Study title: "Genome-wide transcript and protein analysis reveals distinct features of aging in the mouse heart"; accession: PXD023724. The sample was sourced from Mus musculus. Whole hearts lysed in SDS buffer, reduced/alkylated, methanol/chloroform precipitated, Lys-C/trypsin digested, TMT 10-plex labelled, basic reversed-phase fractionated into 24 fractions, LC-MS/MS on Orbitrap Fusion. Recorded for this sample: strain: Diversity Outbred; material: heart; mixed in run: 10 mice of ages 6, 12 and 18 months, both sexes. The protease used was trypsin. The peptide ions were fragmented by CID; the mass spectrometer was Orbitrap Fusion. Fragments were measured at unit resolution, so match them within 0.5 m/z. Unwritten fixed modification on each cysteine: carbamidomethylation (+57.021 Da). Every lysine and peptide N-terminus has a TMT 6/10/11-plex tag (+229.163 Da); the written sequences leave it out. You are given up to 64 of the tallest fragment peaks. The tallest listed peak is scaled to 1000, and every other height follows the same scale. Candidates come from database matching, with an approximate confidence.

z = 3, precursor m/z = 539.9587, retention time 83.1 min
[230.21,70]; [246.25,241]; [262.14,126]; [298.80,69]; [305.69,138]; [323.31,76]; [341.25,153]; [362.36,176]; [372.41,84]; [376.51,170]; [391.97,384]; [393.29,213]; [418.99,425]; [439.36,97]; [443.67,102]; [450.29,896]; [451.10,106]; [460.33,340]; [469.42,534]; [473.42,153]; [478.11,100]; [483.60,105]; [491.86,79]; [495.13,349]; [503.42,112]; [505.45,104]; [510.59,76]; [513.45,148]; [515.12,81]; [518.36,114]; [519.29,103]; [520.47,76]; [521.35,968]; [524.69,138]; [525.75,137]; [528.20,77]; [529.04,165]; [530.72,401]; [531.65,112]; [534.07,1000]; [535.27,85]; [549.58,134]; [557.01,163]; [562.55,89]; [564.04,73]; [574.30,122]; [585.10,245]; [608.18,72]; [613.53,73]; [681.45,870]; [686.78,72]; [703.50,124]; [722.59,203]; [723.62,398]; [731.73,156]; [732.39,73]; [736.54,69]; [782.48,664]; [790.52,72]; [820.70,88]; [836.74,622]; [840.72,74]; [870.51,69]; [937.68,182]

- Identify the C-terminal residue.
  Arginine (R).

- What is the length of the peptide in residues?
  13 amino acid residues.

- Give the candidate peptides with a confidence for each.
  PVSPLLTCAGM(ox)AR [0.99]

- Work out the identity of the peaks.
  y2 (246.25), y3 (393.29), y4 (450.29), y5 (521.35), y6 (681.45), y6^2 (341.25), y7 (782.48), y7^2 (391.97), b3 (513.45), b5 (723.62), b6 (836.74), b6^2 (418.99), b7 (937.68), b7^2 (469.42), b8^2 (549.58), b9^2 (585.10), b10^2 (613.53), b12^2 (722.59), b7-H2O^2 (460.33), precursor-H2O^3 (534.07), y4+i (451.10)

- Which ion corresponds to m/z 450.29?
  m/z: 450.29 | Ion: y4 | Description: the last 4 residues (GMAR), charge 1+

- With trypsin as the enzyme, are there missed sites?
  There are none.

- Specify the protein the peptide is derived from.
  Creatine kinase S-type, mitochondrial (Ckmt2, Q6P8J7), residues 231 to 243.